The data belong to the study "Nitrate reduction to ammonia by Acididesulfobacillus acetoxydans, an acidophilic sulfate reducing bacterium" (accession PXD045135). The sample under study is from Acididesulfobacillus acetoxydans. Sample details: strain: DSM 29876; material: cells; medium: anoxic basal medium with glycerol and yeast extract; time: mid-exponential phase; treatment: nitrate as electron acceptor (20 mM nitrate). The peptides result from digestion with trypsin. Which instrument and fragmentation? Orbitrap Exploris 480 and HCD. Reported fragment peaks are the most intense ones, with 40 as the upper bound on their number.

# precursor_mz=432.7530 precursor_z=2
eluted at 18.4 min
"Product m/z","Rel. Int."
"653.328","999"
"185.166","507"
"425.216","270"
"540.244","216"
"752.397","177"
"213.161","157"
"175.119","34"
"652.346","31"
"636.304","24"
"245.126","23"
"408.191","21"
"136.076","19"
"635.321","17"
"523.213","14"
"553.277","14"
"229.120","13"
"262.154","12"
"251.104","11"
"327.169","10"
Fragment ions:
y1+ +R	175.12
y2+ +S	262.15
y5+ +GFS	553.28
y6+ +V	652.35
b2+ +VL	213.16
y2-NH3+	245.13
y6-NH3+	635.32
a2+	185.17
Proposed peptides: {"VLVGFSSR": "high, 99%"}
Formula: C39H65N11O11
Mass error: +5.7 ppm
Matched intensity: 31%
Backbone bonds with an ion: 4 of 7
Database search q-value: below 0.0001
Protein: Uncharacterized protein (DEACI_0611, A0A8S0XB36)
Protein positions: 19-26
Neutral mass: 863.491 Da
Residues whose order the peaks leave open: V1-L2, G4-S6
Looks chimeric with: LVLDYSR, 2+, precursor 433.24. Ions: y3+ 425.22, y4+ 540.24, y5+ 653.33, y6+ 752.40